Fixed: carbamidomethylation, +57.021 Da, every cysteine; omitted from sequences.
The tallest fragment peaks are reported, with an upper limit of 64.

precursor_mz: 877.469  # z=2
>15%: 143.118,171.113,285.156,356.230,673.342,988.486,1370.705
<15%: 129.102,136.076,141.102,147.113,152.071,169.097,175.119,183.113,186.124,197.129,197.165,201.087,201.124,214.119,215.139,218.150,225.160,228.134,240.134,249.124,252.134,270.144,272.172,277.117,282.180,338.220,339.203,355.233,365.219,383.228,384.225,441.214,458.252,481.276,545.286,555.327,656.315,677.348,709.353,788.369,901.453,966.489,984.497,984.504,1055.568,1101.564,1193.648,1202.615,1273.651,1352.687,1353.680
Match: GLNVPATISLDQSWPR
Assignment confidence: 0.99
Other possibilities: none in contention
Modified residues: none
Molecular formula: C78H124N22O24
Calculated mass: 1752.9159 Da
Bonds covered: 14 of 15
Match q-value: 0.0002
Precursor neutral mass: 1752.923 Da
Residues whose order the peaks leave open: G1-L2
Peaks accounted for: y12 = 1370.71, b3 = 285.16, y8 = 988.49, b2 = 171.11, a2 = 143.12, y5 = 673.34, a4 = 356.23, int. NV-CO = 186.12, int. PA = 169.10, y2 = 272.17, y10 = 1202.62, int. PAT = 270.14, y9 = 1101.56, b4 = 384.23, y6 = 788.37, y11 = 1273.65, int. PA-CO = 141.10, y7 = 901.45, int. PAT-H2O = 252.13, y1 = 175.12, int. LN = 228.13, int. NV = 214.12, y4 = 545.29, y12-NH3 = 1353.68, y12-H2O = 1352.69, y3 = 458.25, int. IS-H2O = 183.11, int. IS = 201.12, int. PATI = 383.23, int. VP = 197.13, y12-NH3^2 = 677.35, int. TI = 215.14, b5 = 481.28, y5-NH3 = 656.32

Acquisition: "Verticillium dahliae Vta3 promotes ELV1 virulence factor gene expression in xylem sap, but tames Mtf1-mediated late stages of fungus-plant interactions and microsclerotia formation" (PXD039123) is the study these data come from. This one is from Verticillium dahliae JR2. The study examines how the transcription factor Vta3 of the tomato wilt fungus Verticillium dahliae controls virulence genes and the regulator Mtf1. For proteomics, GFP-Trap pull-downs from the wild type, a free-GFP strain and a Vta3-GFP strain tested whether Mtf1 co-purifies with Vta3. Recorded for this sample: strain: JR2; material: mycelium; medium: potato dextrose medium; time: 5 days growth; extract: GFP-Trap pull-down eluate. Proteins were proteolysed with trypsin. Acquisition instrument: Q Exactive HF. Peaks come from MaxQuant's processed lists, in which most multiply charged fragments are given as 1+.